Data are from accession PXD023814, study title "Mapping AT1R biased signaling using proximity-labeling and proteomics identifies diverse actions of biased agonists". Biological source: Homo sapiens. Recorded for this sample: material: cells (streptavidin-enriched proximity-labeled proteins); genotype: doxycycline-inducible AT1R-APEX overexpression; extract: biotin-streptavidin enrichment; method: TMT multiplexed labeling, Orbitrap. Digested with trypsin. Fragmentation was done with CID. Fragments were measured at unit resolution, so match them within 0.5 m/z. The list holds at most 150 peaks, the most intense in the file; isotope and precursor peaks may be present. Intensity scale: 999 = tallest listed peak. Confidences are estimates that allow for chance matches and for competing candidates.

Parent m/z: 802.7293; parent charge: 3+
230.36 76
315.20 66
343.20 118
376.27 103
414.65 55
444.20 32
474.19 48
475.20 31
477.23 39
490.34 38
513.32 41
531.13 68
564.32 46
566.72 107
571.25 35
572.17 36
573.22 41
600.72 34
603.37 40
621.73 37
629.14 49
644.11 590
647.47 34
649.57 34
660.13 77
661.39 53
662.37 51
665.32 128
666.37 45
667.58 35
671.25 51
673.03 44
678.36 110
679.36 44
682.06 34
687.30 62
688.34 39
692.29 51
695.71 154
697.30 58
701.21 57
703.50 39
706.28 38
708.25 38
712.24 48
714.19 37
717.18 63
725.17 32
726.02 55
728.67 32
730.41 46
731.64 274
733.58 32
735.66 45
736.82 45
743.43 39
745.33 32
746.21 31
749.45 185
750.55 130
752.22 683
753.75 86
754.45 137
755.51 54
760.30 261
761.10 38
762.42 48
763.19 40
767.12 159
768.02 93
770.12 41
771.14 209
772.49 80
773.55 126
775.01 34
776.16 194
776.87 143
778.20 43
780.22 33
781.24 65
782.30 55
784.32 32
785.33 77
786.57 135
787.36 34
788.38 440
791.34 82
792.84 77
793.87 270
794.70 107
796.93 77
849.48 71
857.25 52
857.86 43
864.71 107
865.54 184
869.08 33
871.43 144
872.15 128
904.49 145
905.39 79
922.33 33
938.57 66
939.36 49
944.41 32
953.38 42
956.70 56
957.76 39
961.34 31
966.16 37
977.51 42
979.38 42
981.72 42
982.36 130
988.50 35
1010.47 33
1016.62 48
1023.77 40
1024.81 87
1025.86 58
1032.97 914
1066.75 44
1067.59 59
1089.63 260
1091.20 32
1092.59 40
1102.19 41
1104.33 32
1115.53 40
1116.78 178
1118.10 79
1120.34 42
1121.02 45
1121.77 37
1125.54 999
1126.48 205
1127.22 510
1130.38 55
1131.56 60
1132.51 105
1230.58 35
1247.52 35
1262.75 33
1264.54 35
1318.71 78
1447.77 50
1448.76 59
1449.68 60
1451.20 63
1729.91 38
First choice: [+229.1629]-ITSFPESEGYSYETSTK[+229.1629] + a sodium ion in place of a proton (+21.982 Da) (site open), 90%
From protein: Microtubule-associated protein 1B (MAP1B, P46821)
Protein positions: 2014-2030
Peaks accounted for: y1 (376.27) | y2 (477.23) | y3 (564.32) | y4 (665.32) | y6 (979.38) | y9++ (644.11) | y11++ (752.22) | y13++ (864.71) | y15++ (982.36) | y16++ (1032.97) | b1 (343.20) | b2 (444.20) | b4 (678.36) | b6 (904.49) | b13++ (871.43) | y4 M+1 (666.37) | b4 M+1 (679.36) | b6 M+1 (905.39)